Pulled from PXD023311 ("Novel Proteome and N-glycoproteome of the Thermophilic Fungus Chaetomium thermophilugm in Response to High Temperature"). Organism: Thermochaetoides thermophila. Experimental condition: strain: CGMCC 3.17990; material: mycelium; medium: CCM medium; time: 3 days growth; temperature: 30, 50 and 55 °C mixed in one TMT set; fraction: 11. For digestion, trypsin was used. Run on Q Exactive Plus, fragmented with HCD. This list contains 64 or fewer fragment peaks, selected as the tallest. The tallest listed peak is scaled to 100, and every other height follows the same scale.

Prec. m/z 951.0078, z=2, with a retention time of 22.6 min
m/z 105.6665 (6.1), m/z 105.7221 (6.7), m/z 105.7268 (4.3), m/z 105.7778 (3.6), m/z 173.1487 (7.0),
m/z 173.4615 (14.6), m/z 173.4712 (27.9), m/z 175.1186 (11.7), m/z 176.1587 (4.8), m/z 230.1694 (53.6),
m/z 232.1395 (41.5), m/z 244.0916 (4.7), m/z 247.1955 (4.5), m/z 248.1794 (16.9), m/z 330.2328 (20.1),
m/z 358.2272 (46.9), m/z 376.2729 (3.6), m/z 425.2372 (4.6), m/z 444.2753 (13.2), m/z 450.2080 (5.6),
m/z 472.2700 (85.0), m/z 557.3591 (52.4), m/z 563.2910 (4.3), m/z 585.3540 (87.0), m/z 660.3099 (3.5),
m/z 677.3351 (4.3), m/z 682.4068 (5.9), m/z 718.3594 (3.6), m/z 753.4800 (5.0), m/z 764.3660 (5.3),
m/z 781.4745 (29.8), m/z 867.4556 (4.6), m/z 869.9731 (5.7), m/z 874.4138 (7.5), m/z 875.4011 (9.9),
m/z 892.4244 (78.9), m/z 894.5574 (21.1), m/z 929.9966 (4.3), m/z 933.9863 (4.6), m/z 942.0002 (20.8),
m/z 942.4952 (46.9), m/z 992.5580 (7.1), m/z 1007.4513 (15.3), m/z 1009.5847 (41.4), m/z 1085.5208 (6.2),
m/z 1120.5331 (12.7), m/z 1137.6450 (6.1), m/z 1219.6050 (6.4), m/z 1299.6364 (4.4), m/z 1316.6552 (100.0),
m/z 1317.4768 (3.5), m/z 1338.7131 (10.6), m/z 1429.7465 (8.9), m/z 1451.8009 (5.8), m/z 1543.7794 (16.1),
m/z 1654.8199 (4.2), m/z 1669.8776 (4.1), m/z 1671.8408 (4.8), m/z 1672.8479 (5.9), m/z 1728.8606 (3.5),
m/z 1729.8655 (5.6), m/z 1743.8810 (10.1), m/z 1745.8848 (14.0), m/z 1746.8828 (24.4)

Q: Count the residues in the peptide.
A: 14 residues in total.

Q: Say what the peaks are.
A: y(1) = 175.1186, y(2) = 232.1395, y(3) = 450.2080, y(4) = 563.2910, y(5) = 677.3351, y(6) = 764.3660, y(7) = 892.4244, y(8) = 1007.4513, y(9) = 1120.5331, y(10) = 1219.6050, y(11) = 1316.6552, y(12) = 1429.7465, y(13) = 1543.7794, b(1) = 358.2272, b(2) = 472.2700, b(3) = 585.3540, b(4) = 682.4068, b(5) = 781.4745, b(6) = 894.5574, b(7) = 1009.5847, b(8) = 1137.6450, b(10) = 1338.7131, b(11) = 1451.8009, b(12) = 1669.8776, y(5)-NH3 = 660.3099, y(7)-H2O = 874.4138, y(7)-NH3 = 875.4011, y(11)-NH3 = 1299.6364, b(7)-NH3 = 992.5580, a(1) = 330.2328, a(2) = 444.2753, a(3) = 557.3591, a(5) = 753.4800, precursor-H2O^2+ = 942.0002, precursor-NH3^2+ = 942.4952, int. DQ = 244.0916, int. PVID = 425.2372, intact tag = 230.1694

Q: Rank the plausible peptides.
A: (tmt)-QNLPVIDQSNLW(diox)GR
Probability: 0.90

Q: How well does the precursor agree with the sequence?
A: Error +0.3 ppm vs. calculated m/z 951.0076.

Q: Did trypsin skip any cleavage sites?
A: No missed cleavages.

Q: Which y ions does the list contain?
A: y1, y2, y3, y4, y5, y6, y7, y8, y9, y10, y11, y12 and y13.